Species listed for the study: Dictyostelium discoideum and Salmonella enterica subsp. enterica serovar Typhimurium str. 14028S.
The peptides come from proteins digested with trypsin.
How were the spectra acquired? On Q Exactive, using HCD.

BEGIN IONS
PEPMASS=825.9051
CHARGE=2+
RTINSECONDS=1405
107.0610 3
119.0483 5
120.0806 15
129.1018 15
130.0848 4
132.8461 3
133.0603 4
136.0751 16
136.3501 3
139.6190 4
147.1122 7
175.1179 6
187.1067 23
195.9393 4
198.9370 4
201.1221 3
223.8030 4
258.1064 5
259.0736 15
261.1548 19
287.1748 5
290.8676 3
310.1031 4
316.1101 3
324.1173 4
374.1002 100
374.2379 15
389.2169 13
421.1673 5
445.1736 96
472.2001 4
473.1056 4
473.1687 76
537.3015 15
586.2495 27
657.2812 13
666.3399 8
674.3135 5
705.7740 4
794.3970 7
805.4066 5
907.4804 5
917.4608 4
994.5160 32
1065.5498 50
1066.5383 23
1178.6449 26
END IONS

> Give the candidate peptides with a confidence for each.
[Gln->pyro-Glu]-QM[Oxidation]DVIASIQEYINK
Posterior probability: 0.99

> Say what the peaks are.
147.1122 -> y1 +K, 261.1548 -> y2 +N, 374.2379 -> y3 +I, 537.3015 -> y4 +Y, 666.3399 -> y5 +E, 794.3970 -> y6 +Q, 907.4804 -> y7 +I, 994.5160 -> y8 +S, 1065.5498 -> y9 +A, 1178.6449 -> y10 +I, 259.0736 -> b2 +[Gln->pyro-Glu]-QM[Oxidation], 374.1002 -> b3 +D, 473.1687 -> b4 +V, 586.2495 -> b5 +I, 657.2812 -> b6 +A, 129.1018 -> y1-H2O, 130.0848 -> y1-NH3, 310.1031 -> b3-CH4SO, 445.1736 -> a4, 201.1221 -> internal SI, 258.1064 -> internal QE, 421.1673 -> internal QEY, 136.0751 -> Y immonium

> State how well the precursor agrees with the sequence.
Theoretical m/z 825.9058; mass error -0.9 ppm.